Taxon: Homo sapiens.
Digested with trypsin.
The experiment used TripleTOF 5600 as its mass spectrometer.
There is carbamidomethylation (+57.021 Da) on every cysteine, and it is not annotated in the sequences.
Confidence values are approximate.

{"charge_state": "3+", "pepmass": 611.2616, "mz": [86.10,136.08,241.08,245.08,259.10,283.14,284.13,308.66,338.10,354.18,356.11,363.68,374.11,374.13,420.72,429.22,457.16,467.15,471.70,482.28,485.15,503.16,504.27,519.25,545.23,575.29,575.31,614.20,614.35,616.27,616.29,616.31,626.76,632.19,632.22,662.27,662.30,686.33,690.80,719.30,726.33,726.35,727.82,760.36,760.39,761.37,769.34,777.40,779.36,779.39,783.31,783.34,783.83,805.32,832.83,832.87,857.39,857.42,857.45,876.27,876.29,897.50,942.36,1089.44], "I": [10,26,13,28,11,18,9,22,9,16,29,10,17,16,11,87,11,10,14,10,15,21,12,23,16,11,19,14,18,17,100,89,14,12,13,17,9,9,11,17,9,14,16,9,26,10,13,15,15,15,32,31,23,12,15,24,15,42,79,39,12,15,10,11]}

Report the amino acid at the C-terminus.
Residue: leucine or isoleucine (L/I).

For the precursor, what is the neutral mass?
The value is 1830.763 Da, the product of (m/z − 1.00728) and 3.

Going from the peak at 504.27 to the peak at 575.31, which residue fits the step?
For a gap of 71.04, the match is alanine (A), with residue mass 71.04.

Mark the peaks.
[(504.27, "y4"), (575.31, "y5"), (760.39, "y7"), (857.42, "y8"), (429.22, "y8++"), (259.10, "b2"), (374.11, "b3"), (503.16, "b4"), (632.19, "b5"), (876.27, "b7"), (686.33, "y6-NH3"), (420.72, "y8-NH3++"), (241.08, "b2-H2O"), (356.11, "b3-H2O"), (485.15, "b4-H2O"), (614.20, "b5-H2O"), (283.14, "internal-PGQ"), (354.18, "internal-PGQA"), (86.10, "immonium L/I")]

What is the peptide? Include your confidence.
EEDEEEDVPGQAKDEL - confident, 99%